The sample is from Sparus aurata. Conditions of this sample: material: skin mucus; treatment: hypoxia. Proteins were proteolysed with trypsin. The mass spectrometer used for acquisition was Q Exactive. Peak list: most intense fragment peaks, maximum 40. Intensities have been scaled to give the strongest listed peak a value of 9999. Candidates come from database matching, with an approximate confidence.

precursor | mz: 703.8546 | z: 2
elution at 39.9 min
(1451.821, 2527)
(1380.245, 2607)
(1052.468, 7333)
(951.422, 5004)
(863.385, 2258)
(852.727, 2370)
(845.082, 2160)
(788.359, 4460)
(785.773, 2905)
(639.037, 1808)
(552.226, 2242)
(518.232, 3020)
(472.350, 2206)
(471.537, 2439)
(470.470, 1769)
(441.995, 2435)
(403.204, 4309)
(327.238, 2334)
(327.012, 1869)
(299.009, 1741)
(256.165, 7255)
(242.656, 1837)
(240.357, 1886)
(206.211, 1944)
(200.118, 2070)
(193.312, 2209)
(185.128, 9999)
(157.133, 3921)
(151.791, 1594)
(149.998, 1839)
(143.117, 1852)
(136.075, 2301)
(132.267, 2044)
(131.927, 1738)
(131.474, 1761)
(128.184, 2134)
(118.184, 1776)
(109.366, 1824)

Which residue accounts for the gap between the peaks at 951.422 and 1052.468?
The residue matching the gap of 101.046 is threonine (T), residue mass 101.048.

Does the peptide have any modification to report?
Modifications to report: none.

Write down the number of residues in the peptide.
13 residues long.

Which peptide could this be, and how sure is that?
LAAVTYNGVDNNR
Estimated confidence: 0.99

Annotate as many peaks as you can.
imm Y 136.08
a2 157.13
b2 185.13
b3 256.17
y3 403.20
y4 518.23
y7 788.36
y8 951.42
y9 1052.47

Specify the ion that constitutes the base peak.
The peak at m/z 185.128 is b2: the first 2 residues (LA), charge 1+.